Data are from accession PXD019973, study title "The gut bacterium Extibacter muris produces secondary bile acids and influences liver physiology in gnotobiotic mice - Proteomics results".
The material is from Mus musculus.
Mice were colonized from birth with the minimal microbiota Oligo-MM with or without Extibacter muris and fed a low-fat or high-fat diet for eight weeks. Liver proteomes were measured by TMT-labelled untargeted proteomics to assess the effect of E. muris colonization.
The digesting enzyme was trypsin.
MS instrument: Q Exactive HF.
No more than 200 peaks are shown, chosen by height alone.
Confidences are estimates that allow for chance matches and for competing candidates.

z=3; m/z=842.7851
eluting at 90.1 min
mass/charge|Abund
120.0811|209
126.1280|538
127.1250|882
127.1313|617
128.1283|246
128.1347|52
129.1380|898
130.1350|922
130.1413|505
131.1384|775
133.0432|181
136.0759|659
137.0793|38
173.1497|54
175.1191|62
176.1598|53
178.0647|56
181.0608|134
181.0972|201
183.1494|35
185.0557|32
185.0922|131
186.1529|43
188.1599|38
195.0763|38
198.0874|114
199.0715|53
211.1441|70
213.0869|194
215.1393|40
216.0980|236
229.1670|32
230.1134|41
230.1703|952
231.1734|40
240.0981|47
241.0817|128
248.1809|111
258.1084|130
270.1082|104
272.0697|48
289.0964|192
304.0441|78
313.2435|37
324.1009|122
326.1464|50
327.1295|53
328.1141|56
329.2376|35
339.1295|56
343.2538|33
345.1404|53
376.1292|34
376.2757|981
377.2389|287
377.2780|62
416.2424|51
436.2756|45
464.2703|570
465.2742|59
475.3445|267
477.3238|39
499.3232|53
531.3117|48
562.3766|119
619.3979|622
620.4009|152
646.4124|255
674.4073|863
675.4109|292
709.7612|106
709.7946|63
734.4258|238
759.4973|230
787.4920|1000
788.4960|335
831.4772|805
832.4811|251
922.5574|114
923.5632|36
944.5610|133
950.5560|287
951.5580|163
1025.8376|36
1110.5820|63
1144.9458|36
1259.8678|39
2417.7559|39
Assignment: (+229.16)-FSPLLYC(+57.02)QSQELPN(+0.98)GSVK(+229.16)
Conf.: 0.99
Close rivals: n/a
Modifications: a TMT 6/10/11-plex tag on the N-terminus, carbamidomethylation on C7, deamidation on N14 and a TMT 6/10/11-plex tag on K18 | Calculated mass: 2525.3242 Da | Intensity explained: 90% | Cleavages seen: 13 of 17 | Protein's organism: Mus musculus | Precursor neutral mass: 2525.333 Da
Explained peaks: 120.08 (F immonium) | 126.13 (reporter) | 127.13 (reporter) | 127.13 (reporter) | 128.13 (reporter) | 128.13 (reporter) | 129.14 (reporter) | 130.14 (reporter) | 130.14 (reporter) | 131.14 (reporter) | 133.04 (C(cam) immonium) | 136.08 (Y immonium) | 137.08 (Y immonium 13C) | 183.15 (int. PL-CO) | 185.09 (int. SP) | 198.09 (int. QS-H2O) | 211.14 (int. PL) | 213.09 (int. PN(+0.98)) | 216.10 (int. QS) | 230.11 (int. QE-CO) | 230.17 (tag ion) | 231.17 (tag ion 13C) | 240.10 (int. QE-H2O) | 258.11 (int. QE) | 270.11 (int. PN(+0.98)G) | 289.10 (int. C(+57.02)Q) | 324.10 (int. YC(+57.02)) | 327.13 (int. SQE-H2O) | 345.14 (int. SQE) | 376.13 (int. C(+57.02)QS) | 376.28 (y1) | 377.24 (b1) | 377.28 (y1 13C) | 416.24 (y6 2+) | 436.28 (a2) | 464.27 (b2) | 465.27 (b2 13C) | 475.34 (y2) | 562.38 (y3) | 619.40 (y4) | 620.40 (y4 13C) | 646.41 (a4) | 674.41 (b4) | 675.41 (b4 13C) | 734.43 (y5) | 759.50 (a5) | 787.49 (b5) | 788.50 (b5 13C) | 831.48 (y6) | 832.48 (y6 13C) | 922.56 (a6) | 923.56 (a6 13C) | 944.56 (y7) | 950.56 (b6) | 951.56 (b6 13C) | 1110.58 (b7)